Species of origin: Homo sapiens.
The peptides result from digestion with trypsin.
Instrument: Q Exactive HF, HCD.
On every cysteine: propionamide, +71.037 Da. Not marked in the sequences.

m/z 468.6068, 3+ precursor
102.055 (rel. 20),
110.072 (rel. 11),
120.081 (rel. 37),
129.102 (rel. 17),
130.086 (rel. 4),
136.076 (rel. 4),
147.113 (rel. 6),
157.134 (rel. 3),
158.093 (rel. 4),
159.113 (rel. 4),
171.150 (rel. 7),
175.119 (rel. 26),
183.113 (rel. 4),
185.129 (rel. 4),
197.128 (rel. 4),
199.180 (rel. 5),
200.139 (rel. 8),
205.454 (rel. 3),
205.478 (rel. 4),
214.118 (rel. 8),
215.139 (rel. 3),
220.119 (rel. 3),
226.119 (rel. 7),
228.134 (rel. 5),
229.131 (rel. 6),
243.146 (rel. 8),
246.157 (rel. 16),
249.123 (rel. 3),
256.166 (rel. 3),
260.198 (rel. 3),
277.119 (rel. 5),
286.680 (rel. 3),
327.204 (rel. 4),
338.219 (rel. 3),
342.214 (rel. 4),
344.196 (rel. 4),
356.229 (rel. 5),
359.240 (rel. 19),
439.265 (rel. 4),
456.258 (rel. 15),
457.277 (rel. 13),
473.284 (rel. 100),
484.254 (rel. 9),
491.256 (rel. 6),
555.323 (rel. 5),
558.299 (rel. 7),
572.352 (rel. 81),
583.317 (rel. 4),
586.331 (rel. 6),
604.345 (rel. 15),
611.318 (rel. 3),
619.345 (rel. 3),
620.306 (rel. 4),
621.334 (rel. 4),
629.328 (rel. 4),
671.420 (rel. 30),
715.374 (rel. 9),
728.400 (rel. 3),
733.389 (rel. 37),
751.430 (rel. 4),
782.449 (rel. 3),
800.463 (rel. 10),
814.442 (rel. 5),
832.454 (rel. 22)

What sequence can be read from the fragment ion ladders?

In neutral form, the 3+ precursor at m/z 468.6068 has a mass of 1402.799 Da.

From a start of water plus a proton (19.018), the y ions read from the C-terminal end:
y1 175.119: +156.101 = R
y2 246.157: +71.038 = A
y3 359.240: +113.083 = L/I
y4 473.284: +114.044 = N
y5 572.352: +99.068 = V
y6 671.420: +99.068 = V
y7 800.463: +129.043 = E
Between the last y ion and the whole peptide (MH+): 603.34 = an unread stretch

b ions: N-terminus first, starting mass one proton (1.007):
b2 243.146: +242.139 = a gap that may be E + L/I, or K + N (this step gives no order)
b3 356.229: +113.083 = L/I
b4 457.277: +101.048 = T
b5 604.345: +147.068 = F
b6 733.389: +129.044 = E
b7 832.454: +99.065 = V

The steps fix (242.139 Da)LTFEVVNLAR, where a mass stands for residues that they leave open. Each L may be isoleucine.

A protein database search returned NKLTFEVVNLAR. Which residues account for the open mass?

The gap of 242.139 is NK, calculated 242.138.
Its calculated mass is 1402.793 Da, and the precursor gives 1402.799.

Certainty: high
Fragment annotation: 175.119 y1 +R | 246.157 y2 +A | 359.240 y3 +L | 473.284 y4 +N | 572.352 y5 +V | 286.680 y5++ | 671.420 y6 +V | 800.463 y7 +E | 243.146 b2 +NK | 356.229 b3 +L | 457.277 b4 +T | 604.345 b5 +F | 733.389 b6 +E | 832.454 b7 +V | 158.093 y1-NH3 | 229.131 y2-NH3 | 342.214 y3-NH3 | 456.258 y4-NH3 | 555.323 y5-NH3 | 782.449 y7-H2O | 226.119 b2-NH3 | 338.219 b3-H2O | 439.265 b4-H2O | 586.331 b5-H2O | 715.374 b6-H2O | 814.442 b7-H2O | 157.134 internal LA-CO | 185.129 internal LA | 197.128 internal LT-H2O | 200.139 internal NL-CO | 214.118 internal VN | 215.139 internal LT | 228.134 internal NL | 249.123 internal TF | 277.119 internal FE | 327.204 internal VNL | 102.055 immonium E | 120.081 immonium F